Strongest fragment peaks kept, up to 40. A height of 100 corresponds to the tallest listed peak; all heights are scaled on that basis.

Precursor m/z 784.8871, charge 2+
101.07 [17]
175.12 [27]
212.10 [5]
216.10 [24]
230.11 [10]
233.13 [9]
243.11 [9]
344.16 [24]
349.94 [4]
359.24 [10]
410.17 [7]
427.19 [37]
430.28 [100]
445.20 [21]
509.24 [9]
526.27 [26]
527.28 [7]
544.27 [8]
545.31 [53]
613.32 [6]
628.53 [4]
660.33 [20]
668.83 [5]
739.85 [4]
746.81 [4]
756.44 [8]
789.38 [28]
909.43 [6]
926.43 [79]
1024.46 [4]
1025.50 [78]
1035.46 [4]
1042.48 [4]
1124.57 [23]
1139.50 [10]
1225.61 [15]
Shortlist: {"TNQTVVHEDN(+0.98)AAIR": 0.99}
Monoisotopic mass: 1567.7590 Da | Mass error: +0.4 ppm | Matched intensity: 91% | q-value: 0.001 | Protein's organism: Bacillus subtilis | Neutral mass: 1567.760 Da
Explained peaks: 101.07 (immonium Q), 175.12 (y1), 212.10 (internal QT-H2O), 216.10 (b2), 230.11 (internal QT), 243.11 (internal NQ), 344.16 (b3), 359.24 (y3), 427.19 (b4-H2O), 430.28 (y4), 445.20 (b4), 526.27 (b5-H2O), 544.27 (b5), 545.31 (y5), 613.32 (y11²⁺), 660.33 (y6), 668.83 (y12-NH3²⁺), 789.38 (y7), 909.43 (b8), 926.43 (y8), 1024.46 (b9), 1025.50 (y9), 1124.57 (y10), 1139.50 (b10), 1225.61 (y11)

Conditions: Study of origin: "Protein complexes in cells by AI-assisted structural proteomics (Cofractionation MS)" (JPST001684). The biological source of the sample is Bacillus subtilis subsp. subtilis str. 168. Sample details: strain: 168. Proteolytic enzyme: trypsin. The measurements were made on Q Exactive.